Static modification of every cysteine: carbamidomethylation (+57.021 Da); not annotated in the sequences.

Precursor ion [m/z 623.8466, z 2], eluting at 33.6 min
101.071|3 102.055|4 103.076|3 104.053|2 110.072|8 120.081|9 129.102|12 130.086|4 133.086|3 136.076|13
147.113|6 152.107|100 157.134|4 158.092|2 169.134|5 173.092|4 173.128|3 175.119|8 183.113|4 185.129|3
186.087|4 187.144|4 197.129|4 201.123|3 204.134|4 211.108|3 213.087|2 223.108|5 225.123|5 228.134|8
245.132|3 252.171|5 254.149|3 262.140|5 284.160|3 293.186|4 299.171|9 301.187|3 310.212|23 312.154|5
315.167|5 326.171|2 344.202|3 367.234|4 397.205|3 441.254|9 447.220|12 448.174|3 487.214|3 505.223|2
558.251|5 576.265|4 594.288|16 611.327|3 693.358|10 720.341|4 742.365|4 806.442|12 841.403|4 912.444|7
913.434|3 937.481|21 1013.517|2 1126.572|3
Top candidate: LK[+68.0262]MLVFGQDK
Estimated probability: 99%
Modified residues: crotonylation on K2
Elemental formula: C58H95N13O15S
Matched intensity: 34%
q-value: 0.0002
Stretches of unproven order: L1-K2, G7-Q8
Labelled peaks:
Imm-Q: 101.07
Imm-M: 104.05
Imm-F: 120.08
y1-H2O: 129.10
y1-NH3: 130.09
y1: 147.11
y2: 262.14
b2-NH3: 293.19
b2: 310.21
MLV internal: 344.20
b3: 441.25
y4: 447.22
y5: 594.29
y6: 693.36
y7: 806.44
y8: 937.48

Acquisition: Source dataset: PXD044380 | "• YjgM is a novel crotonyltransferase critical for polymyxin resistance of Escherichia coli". Organism(s): Escherichia coli. Sample details: material: whole-cell protein; genotype: wild type; extract: crotonyl-lysine peptide enrichment. The digest was prepared with trypsin. Instrument: Q Exactive, HCD.